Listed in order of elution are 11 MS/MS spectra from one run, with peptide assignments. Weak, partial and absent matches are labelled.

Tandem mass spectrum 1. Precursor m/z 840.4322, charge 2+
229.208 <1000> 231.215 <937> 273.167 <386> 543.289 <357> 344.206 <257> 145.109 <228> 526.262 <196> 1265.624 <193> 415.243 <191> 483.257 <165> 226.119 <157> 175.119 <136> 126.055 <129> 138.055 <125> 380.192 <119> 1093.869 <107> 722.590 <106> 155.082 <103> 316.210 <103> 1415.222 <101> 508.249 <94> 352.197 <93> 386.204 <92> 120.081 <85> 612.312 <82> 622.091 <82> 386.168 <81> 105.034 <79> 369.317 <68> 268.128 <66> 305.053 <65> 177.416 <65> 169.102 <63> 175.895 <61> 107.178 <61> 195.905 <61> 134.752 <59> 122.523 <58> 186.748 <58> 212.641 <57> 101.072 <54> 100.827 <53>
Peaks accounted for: immonium Q = 101.072, whole tag = 145.109, y1 = 175.119, APG internal = 226.119, b1 = 273.167, a2 = 316.210, b2 = 344.206, PGPQ internal = 380.192, b3 = 415.243, PGPQQ internal = 508.249, y5-17 = 526.262, y5 = 543.289, y12 = 1265.624
Rank 1: (itraq4)-QAAPGPQQSQPPSSR (good, 90%)
Elemental formula: C67[13C]3H114N23[15N]O24; Theoretical neutral mass: 1678.8509 Da

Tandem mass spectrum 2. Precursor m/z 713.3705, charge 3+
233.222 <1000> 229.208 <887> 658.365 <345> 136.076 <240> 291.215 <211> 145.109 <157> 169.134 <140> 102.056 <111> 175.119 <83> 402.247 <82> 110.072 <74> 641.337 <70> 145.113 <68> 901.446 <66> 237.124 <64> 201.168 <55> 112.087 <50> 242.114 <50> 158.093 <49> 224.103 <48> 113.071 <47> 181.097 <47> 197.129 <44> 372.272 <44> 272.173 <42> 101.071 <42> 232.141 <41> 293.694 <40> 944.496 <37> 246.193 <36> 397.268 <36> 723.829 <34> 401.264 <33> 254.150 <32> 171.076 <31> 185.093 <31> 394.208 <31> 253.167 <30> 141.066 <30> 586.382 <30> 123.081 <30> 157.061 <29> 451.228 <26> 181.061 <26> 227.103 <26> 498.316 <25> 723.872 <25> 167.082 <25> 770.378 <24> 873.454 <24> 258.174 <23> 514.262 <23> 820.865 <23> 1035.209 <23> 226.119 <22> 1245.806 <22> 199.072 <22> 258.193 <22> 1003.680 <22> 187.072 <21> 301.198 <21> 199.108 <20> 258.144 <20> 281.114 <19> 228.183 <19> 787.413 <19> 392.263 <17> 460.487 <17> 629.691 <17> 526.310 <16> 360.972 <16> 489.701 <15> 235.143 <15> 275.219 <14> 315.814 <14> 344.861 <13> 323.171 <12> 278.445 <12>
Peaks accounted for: immonium Q = 101.071, immonium E = 102.056, immonium R-17 = 112.087, immonium Y = 136.076, whole tag = 145.109, PVG internal = 254.150, VGT internal = 258.144, b1 = 258.193, b3^2 = 272.173, y1 = 291.215, b5^2 = 394.208, b2-17 = 397.268, y2-18 = 401.264, y2-17 = 402.247, b6^2 = 451.228, b3-17 = 526.310, b4-17 = 641.337, b4 = 658.365, b5-17 = 770.378, b5 = 787.413, a6 = 873.454, b6 = 901.446
Rank 1: (itraq4)-LREDENAEPVGTTYQK(itraq4) (good, 90%)
Elemental formula: C86[13C]6H148N24[15N]2O32; Theoretical neutral mass: 2137.0895 Da

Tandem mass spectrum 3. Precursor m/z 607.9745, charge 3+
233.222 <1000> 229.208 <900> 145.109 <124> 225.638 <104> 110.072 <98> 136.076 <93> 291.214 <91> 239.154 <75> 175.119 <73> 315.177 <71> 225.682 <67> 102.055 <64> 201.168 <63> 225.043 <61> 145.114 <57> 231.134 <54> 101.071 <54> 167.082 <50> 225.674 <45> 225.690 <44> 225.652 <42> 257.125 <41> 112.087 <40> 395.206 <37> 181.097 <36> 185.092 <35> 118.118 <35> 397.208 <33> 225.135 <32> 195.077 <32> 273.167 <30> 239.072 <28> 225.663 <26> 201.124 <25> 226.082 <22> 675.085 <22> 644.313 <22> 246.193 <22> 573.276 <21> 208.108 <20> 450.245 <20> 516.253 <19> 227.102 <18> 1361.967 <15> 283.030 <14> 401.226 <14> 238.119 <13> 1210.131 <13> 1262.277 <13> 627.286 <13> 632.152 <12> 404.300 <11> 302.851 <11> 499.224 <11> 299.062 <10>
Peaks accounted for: immonium Q = 101.071, immonium E = 102.055, whole tag = 145.109, b1 = 273.167, y1 = 291.214, b2 = 401.226, y2 = 404.300, b3-17 = 499.224, b3 = 516.253, b4 = 573.276, b5-17 = 627.286, b5 = 644.313
Rank 1: (itraq4)-QQDGAAAMEM(ox)QPLK(itraq4) (tentative, 50%); else (itraq4)-QQDGAAAM(ox)EMQPLK(itraq4) (speculative, 35%)

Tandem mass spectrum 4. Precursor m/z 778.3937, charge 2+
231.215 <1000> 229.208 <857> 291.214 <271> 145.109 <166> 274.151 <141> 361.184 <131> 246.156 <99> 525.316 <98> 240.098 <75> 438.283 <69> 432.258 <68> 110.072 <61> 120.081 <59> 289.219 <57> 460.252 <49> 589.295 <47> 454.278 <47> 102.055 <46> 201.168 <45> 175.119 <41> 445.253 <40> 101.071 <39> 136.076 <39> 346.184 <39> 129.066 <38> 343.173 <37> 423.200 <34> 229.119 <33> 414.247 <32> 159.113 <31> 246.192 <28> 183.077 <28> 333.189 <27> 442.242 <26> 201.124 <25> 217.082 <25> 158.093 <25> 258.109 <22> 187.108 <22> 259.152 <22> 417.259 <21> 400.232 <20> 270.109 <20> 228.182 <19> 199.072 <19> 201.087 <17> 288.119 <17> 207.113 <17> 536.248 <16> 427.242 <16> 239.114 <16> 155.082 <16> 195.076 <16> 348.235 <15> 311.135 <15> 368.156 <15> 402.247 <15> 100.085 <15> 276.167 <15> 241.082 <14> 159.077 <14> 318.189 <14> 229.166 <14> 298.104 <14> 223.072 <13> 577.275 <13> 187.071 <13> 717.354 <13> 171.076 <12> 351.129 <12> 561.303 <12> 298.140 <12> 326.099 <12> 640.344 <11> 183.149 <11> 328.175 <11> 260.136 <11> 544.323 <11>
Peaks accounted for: immonium Q = 101.071, immonium E = 102.055, immonium F = 120.081, whole tag = 145.109, a1 = 246.156, b1 = 274.151, y1 = 291.214, a2 = 333.189, b2-18 = 343.173, b2 = 361.184, a3 = 432.258, y2 = 438.283, b3-18 = 442.242, b3 = 460.252, y3 = 525.316, a4 = 561.303, b4 = 589.295, y4 = 640.344, b5 = 717.354
Rank 1: (itraq4)-ESVEQQADSFK(itraq4) (firm, 99%)
Elemental formula: C61[13C]6H106N16[15N]2O24; Theoretical neutral mass: 1554.7769 Da

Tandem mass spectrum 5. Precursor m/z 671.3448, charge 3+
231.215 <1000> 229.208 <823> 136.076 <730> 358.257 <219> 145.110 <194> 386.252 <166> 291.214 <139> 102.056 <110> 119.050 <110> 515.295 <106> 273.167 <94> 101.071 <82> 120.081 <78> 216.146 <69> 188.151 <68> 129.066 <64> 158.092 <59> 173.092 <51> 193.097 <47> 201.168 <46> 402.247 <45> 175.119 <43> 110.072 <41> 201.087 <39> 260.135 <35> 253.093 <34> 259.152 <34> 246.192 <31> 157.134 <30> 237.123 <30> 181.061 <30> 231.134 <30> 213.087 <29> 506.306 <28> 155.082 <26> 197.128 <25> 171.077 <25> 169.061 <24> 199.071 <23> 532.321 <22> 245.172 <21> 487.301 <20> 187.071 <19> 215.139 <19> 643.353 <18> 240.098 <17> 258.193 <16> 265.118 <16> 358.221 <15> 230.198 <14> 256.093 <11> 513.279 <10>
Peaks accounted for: immonium Q = 101.071, immonium E = 102.056, immonium Y = 136.076, whole tag = 145.110, a1 = 188.151, b1 = 216.146, a2 = 245.172, b2 = 273.167, y1 = 291.214, a3 = 358.257, b3 = 386.252, y2-17 = 402.247, a4 = 487.301, y3 = 506.306, b4 = 515.295, b5 = 643.353
Rank 1: (itraq4)-AGLEQGSDAGYLAESQK(itraq4) (good, 90%)
Elemental formula: C80[13C]6H138N22[15N]2O31; Theoretical neutral mass: 2011.0102 Da

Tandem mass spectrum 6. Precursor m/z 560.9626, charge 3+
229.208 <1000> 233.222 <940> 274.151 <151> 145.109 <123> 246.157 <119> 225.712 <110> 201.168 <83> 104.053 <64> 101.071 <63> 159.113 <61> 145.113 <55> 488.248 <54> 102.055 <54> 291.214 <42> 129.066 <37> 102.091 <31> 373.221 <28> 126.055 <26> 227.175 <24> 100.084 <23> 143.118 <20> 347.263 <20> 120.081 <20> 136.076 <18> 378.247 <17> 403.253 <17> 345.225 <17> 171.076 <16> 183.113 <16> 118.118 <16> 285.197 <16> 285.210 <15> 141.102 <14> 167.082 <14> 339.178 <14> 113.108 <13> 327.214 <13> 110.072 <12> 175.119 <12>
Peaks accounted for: immonium Q = 101.071, immonium E = 102.055, immonium M = 104.053, whole tag = 145.109, a1 = 246.157, b1 = 274.151, y1 = 291.214, a2 = 345.225, b2 = 373.221, y2 = 378.247, y6^2 = 403.253, b3 = 488.248
Rank 1: (itraq4)-EVDEQMLSVQSK(itraq4) (firm, 98%)
Elemental formula: C65[13C]6H121N17[15N]2O25S; Theoretical neutral mass: 1679.8644 Da

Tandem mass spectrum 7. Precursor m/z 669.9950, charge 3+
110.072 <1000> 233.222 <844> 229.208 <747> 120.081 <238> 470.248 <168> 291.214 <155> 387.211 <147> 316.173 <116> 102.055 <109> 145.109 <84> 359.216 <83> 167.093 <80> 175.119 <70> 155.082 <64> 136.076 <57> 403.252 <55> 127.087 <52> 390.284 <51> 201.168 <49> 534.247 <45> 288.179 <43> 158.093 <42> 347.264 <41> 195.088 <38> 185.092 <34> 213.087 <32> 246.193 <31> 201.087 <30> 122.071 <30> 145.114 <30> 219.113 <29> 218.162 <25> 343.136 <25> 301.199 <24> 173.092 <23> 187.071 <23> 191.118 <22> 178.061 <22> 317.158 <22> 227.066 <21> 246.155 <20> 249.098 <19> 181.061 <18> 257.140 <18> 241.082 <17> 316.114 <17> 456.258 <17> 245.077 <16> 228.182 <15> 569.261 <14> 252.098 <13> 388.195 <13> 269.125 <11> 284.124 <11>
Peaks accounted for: immonium E = 102.055, immonium H = 110.072, immonium F = 120.081, whole tag = 145.109, a2 = 288.179, y1 = 291.214, EEG internal = 316.114, b2 = 316.173, a3 = 359.216, b3 = 387.211, y2 = 390.284, b4-64 = 470.248, b4 = 534.247
Rank 1: (itraq4)-GNAM(ox)VEEGHFAAEDVK(itraq4) (good, 90%)
Elemental formula: C80[13C]6H134N22[15N]2O29S; Theoretical neutral mass: 2006.9611 Da

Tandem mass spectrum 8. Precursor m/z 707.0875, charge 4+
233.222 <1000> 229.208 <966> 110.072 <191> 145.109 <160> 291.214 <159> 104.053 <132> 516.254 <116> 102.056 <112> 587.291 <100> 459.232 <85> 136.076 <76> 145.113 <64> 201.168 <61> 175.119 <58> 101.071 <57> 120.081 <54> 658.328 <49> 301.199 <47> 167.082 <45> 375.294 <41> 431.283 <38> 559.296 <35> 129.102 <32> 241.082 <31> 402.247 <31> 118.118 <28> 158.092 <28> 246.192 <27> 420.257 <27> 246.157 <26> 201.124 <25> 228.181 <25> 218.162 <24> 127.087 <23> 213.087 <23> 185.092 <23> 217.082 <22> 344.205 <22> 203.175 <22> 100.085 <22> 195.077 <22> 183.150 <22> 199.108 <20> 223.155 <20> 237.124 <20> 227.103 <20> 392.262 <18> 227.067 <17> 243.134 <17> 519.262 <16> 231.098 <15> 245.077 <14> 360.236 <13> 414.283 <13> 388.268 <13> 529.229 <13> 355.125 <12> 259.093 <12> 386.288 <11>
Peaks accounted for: immonium Q = 101.071, immonium E = 102.056, immonium M = 104.053, whole tag = 145.109, y1 = 291.214, b2 = 344.205, y2-18 = 402.247, y2 = 420.257, b3 = 459.232, b4 = 516.254, a5 = 559.296, b5 = 587.291, b6 = 658.328
Rank 1: (itraq4)-AQDGAAMEMQPLK(itraq4)SEEGGDGDEK(itraq4) (good, 90%)
Elemental formula: C107[13C]9H189N30[15N]3O44S2; Theoretical neutral mass: 2824.3221 Da

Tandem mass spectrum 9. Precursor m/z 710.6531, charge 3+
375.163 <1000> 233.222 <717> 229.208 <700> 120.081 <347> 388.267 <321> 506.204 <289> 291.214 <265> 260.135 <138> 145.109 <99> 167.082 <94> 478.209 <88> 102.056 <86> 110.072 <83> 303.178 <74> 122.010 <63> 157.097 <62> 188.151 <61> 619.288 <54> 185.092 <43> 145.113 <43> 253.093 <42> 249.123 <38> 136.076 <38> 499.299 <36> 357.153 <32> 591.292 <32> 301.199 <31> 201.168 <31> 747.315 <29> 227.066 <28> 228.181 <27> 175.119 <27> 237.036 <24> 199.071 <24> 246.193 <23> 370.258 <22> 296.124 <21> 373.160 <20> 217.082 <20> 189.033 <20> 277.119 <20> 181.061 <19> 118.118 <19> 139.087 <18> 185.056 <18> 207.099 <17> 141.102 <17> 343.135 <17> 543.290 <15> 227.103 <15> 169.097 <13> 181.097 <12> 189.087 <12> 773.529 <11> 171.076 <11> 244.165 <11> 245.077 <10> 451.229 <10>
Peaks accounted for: immonium E = 102.056, immonium F = 120.081, whole tag = 145.109, PS-28 internal = 157.097, PS-18 internal = 167.082, PS internal = 185.092, SE-28 internal = 189.087, SE-18 internal = 199.071, SE internal = 217.082, ED-18 internal = 227.066, EP internal = 227.103, ED internal = 245.077, FE-28 internal = 249.123, b1 = 260.135, FE internal = 277.119, y1 = 291.214, b2-18 = 357.153, y2-18 = 370.258, b2 = 375.163, y2 = 388.267, a3 = 478.209, y3-18 = 499.299, b3 = 506.204, a4 = 591.292, b4 = 619.288
Rank 1: (itraq4)-DDMIFEDC(mmts)GNVPSEPK(itraq4) (good, 90%)
Elemental formula: C84[13C]6H140N20[15N]2O31S3; Theoretical neutral mass: 2128.9359 Da

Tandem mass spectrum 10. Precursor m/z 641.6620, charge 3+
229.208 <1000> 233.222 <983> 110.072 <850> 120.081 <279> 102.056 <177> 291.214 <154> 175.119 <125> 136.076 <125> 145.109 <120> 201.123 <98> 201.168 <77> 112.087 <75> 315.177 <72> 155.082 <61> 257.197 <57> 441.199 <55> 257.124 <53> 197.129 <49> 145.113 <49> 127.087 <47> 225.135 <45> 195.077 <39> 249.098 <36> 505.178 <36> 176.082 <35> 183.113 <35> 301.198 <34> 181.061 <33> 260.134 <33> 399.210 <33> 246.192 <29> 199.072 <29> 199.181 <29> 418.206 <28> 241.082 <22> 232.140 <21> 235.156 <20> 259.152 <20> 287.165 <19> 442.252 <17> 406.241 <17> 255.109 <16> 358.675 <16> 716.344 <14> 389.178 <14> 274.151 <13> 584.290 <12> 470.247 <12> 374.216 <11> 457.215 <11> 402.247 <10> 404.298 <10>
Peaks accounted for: immonium E = 102.056, immonium R-17 = 112.087, immonium F = 120.081, whole tag = 145.109, a1 = 232.140, b1 = 260.134, y1 = 291.214, b5^2 = 358.675, b2-17 = 399.210, y2 = 406.241, b3-17 = 470.247, b4-17 = 584.290, b5 = 716.344
Rank 1: (itraq4)-DRANDDLLSEFPDK(itraq4) (good, 90%)
Elemental formula: C77[13C]6H131N21[15N]2O29; Theoretical neutral mass: 1921.9625 Da

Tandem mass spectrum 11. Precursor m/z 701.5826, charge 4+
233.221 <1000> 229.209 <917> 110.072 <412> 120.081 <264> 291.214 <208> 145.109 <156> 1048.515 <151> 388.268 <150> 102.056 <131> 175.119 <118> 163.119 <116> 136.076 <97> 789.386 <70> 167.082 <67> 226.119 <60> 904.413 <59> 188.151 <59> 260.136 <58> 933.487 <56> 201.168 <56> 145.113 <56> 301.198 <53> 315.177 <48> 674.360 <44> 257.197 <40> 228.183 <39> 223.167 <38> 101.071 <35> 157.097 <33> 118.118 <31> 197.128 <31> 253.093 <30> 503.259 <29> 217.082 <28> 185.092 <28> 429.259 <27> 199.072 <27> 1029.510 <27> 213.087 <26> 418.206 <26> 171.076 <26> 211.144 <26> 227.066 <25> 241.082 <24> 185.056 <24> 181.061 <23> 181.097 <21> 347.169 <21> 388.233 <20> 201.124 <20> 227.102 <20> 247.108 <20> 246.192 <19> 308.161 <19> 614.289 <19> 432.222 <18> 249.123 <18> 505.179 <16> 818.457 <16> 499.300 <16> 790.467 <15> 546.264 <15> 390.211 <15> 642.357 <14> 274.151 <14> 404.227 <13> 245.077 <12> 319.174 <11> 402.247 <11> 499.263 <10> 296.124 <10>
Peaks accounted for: immonium Q = 101.071, immonium E = 102.056, immonium F = 120.081, whole tag = 145.109, b1 = 260.136, y1 = 291.214, a2 = 319.174, b2 = 347.169, y2 = 388.268, a3 = 390.211, b3 = 418.206, y3-18 = 499.300, b4 = 546.264, a5 = 790.467, b5 = 818.457, b6 = 933.487, b7 = 1048.515
Rank 1: (itraq4)-DSAQK(itraq4)DDMIFEDC(mmts)GNVPSEPK(itraq4) (good, 90%)
Elemental formula: C109[13C]9H187N28[15N]3O41S3; Theoretical neutral mass: 2802.2876 Da

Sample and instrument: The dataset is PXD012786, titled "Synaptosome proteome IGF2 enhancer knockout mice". In terms of species, the sample is from Mus musculus. Recorded for this sample: strain: 129S1 background; material: striatal synaptosomes; itraq channels: wild type and Igf2 enhancer knockout striatum pools. Protease for the digest: trypsin. Instrument of acquisition: Q Exactive.